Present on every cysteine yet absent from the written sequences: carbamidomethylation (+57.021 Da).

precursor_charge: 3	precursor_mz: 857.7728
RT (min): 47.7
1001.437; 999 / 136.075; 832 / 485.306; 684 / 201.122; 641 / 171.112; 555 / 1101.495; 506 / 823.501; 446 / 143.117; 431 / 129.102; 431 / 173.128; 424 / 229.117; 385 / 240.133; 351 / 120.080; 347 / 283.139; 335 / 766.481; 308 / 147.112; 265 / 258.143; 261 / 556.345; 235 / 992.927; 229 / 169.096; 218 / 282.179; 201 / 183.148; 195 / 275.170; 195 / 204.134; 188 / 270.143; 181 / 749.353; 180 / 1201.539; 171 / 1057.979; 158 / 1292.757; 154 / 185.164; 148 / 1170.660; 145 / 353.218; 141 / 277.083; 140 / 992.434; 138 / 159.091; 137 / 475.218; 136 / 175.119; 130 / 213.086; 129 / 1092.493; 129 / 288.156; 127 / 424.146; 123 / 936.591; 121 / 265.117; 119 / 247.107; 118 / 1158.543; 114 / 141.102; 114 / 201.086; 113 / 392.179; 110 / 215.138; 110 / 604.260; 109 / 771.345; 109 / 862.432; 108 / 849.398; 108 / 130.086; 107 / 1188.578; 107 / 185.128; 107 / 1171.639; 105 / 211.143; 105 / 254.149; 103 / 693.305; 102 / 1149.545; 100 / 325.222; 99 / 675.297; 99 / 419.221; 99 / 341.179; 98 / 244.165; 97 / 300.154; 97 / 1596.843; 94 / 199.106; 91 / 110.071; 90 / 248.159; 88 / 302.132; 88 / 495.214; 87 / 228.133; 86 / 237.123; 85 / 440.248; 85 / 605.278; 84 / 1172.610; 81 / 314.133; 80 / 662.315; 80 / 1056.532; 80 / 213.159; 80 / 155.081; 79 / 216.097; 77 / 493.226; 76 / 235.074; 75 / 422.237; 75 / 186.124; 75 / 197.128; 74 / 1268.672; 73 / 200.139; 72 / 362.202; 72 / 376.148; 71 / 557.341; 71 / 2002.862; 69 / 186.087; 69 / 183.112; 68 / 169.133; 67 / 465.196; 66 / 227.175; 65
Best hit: DIYTEAPANPDTLSM[Oxidation]LGPIAPLAGK
How sure: high, 99%
Competing matches: nothing close
PTMs: oxidation on M15; Elemental formula: C114H183N27O38S; Calculated mass: 2570.2938 Da; Explained intensity: 42%; Backbone bonds with an ion: 14 of 24; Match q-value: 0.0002; Neutral mass: 2570.297 Da; Residues whose order the peaks leave open: D1-I2, E5-A6, P7-N9, P10-L13, S14-M15, P18-I19, P21-L22
Peaks accounted for:
- 136.08: Imm-Y
- 485.31: y5+
- 201.12: a2+
- 823.50: y9+
- 129.10: y1-H2O+
- 229.12: b2+
- 240.13: internal APA
- 283.14: internal PAN
- 766.48: y8+
- 147.11: y1+
- 258.14: y3-NH3+
- 556.35: y6+
- 282.18: internal PIA
- 275.17: y3+
- 204.13: y2+
- 1170.66: y12+
- 353.22: internal APLA
- 475.22: b4-H2O+
- 936.59: y10+
- 392.18: b3+
- 604.26: b5-H2O+
- 130.09: y1-NH3+
- 693.31: b6+
- 675.30: b6-H2O+
- 1596.84: y16+
- 302.13: internal TEA
- 495.21: internal PANPD
- 314.13: internal PDT
- 493.23: b4+
- 186.12: y2-H2O+
- 465.20: internal YTEA

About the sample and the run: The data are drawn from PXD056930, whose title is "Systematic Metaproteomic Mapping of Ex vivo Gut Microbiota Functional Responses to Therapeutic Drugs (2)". The proteins had been digested by trypsin. Instrument: Orbitrap Exploris 480; fragmentation: HCD.